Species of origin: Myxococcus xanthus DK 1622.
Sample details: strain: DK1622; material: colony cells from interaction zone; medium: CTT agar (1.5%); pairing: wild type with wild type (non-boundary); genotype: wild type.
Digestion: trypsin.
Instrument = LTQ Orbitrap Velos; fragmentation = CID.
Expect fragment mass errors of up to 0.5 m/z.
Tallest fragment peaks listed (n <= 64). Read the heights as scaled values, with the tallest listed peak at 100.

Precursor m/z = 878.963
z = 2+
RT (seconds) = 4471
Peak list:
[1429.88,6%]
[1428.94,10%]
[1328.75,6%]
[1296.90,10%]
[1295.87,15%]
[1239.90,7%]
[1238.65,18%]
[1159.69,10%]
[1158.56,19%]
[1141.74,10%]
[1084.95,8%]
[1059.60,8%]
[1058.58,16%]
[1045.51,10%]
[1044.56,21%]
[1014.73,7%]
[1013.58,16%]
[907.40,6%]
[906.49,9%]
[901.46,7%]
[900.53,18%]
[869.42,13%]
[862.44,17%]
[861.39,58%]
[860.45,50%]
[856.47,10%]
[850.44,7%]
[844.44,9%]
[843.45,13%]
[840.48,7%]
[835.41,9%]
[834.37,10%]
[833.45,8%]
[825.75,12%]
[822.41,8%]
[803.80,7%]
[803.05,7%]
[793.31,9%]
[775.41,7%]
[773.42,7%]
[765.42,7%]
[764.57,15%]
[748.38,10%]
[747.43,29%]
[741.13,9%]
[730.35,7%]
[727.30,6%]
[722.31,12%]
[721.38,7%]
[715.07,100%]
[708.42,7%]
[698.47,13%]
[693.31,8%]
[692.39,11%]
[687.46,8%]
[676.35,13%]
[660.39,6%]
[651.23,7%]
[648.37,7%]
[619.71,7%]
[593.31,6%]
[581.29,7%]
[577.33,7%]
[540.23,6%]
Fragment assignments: y4 = 540.23 | y5 +F = 687.46 | y7 +GV = 843.45 | y8 +G = 900.53 | y9 +L = 1013.58 | y11 +GA = 1141.74 | y12 +P = 1238.65 | y13 2+ +G = 648.37 | y15 2+ +NA = 741.13 | b8-NH3 = 727.30 | b9-NH3 = 840.48 | y7 iso1 = 844.44 | y8 iso1 = 901.46 | y9 iso1 = 1014.73
Rank 1: YLNAGPGALGGVFVHER
Chance of being right: 0.90
Chemical formula: C80H121N23O22 | Theoretical neutral mass: 1755.9057 Da | Matched intensity: 17% | Cleavages seen: 9 of 16 | From protein: Kynureninase (kynU, Q1DDU5) | Organism: Myxococcus xanthus | Neutral mass: 1755.911 Da | Residues whose order the peaks leave open: Y1-L2, N3-A4, G7-A8, G11-V12, V14-R17